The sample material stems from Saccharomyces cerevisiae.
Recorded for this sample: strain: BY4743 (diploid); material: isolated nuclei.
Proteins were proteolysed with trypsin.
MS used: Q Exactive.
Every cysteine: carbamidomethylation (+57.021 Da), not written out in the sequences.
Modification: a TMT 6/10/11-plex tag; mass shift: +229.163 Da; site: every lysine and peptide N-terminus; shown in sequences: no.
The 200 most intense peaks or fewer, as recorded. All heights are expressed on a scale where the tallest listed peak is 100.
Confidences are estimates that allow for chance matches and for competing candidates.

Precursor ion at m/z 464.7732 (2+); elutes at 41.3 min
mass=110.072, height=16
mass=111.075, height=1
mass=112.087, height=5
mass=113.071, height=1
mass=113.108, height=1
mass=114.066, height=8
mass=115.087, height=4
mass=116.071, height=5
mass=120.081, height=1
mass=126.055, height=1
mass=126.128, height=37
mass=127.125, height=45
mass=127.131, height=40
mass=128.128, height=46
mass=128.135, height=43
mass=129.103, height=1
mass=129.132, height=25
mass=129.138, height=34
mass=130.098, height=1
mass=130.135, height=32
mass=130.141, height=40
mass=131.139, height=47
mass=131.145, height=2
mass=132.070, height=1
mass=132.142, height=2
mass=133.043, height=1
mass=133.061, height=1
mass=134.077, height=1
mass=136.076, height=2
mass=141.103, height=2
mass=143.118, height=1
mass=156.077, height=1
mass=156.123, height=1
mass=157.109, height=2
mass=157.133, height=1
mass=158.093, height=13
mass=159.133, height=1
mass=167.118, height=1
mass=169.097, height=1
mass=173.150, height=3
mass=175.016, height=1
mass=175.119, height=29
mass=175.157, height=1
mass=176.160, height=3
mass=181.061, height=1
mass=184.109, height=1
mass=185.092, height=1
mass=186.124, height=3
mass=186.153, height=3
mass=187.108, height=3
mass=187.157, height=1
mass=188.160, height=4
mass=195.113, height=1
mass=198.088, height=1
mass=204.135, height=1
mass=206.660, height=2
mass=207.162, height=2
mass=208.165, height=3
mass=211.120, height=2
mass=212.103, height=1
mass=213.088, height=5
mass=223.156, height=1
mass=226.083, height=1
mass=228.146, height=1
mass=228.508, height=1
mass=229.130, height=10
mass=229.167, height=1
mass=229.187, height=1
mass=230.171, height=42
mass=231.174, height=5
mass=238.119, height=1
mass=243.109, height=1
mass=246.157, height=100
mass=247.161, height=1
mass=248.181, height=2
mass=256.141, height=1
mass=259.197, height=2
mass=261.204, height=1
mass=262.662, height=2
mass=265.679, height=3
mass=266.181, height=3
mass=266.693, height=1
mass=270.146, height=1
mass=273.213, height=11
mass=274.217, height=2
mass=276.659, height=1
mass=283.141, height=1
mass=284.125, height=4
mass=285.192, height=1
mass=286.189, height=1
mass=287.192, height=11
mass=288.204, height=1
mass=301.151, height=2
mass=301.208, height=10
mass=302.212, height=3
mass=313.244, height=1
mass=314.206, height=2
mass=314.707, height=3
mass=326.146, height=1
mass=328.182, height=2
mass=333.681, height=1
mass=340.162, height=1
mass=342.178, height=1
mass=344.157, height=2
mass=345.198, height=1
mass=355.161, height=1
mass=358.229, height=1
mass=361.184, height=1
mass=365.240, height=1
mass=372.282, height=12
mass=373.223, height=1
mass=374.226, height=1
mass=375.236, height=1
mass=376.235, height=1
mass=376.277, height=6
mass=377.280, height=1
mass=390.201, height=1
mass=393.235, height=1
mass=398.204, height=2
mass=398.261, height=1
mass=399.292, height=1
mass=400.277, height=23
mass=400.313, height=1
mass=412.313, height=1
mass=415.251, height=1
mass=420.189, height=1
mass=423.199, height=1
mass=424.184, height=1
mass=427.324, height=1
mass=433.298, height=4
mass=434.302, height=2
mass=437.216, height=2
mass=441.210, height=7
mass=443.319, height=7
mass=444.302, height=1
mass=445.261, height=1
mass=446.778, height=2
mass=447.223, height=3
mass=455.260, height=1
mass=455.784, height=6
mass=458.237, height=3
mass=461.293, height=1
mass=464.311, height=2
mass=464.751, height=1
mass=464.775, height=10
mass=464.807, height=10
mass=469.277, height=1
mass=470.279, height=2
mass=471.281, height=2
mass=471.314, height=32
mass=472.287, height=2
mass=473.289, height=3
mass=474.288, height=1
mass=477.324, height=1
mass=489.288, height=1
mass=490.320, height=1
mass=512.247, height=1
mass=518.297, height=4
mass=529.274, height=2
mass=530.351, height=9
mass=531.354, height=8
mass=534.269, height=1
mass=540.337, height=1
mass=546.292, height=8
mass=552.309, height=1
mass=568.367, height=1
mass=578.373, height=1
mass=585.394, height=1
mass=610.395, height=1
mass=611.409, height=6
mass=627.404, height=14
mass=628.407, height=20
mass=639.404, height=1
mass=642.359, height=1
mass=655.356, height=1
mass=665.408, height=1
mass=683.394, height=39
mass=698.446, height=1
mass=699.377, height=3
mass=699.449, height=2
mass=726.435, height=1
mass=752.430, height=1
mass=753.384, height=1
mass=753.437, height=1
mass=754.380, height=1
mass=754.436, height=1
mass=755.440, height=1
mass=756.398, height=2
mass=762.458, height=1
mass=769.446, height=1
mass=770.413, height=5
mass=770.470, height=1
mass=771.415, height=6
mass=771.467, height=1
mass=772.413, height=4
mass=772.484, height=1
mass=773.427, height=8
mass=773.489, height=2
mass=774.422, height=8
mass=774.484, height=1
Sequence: GLAPDAR, probability 0.98
Modifications: only the fixed ones
Formula: C37[13C]4H70N11[15N]O12
Calculated mass: 927.5341 Da
Matched intensity: 70%
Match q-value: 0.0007
Protein match: Proteasome subunit alpha type-6 (PRE5, P40302)
Measured neutral mass: 927.532 Da
Annotated peaks: 112.087 is immonium R-NH3; 126.128 is tag reporter; 127.125 is tag reporter; 127.131 is tag reporter; 128.128 is tag reporter; 128.135 is tag reporter; 129.132 is tag reporter; 129.138 is tag reporter; 130.135 is tag reporter; 130.141 is tag reporter; 131.139 is tag reporter; 131.145 is tag reporter; 132.142 is tag reporter isotope; 141.103 is internal-AP-CO; 157.109 is y1-H2O; 158.093 is y1-NH3; 169.097 is internal-AP; 175.119 is y1; 185.092 is internal-PD-CO; 213.088 is internal-PD; 228.146 is y2-H2O; 229.130 is y2-NH3; 230.171 is whole tag; 231.174 is whole tag isotope; 246.157 is y2; 247.161 is y2 isotope; 259.197 is a1; 284.125 is internal-APD; 287.192 is b1; 344.157 is y3-NH3; 355.161 is internal-APDA; 361.184 is y3; 372.282 is a2; 400.277 is b2; 441.210 is y4-NH3; 443.319 is a3; 458.237 is y4; 464.775 is precursor^2+; 471.314 is b3; 512.247 is y5-NH3; 529.274 is y5; 568.367 is b4; 642.359 is y6; 683.394 is b5; 726.435 is a6; 754.436 is b6; 755.440 is b6 isotope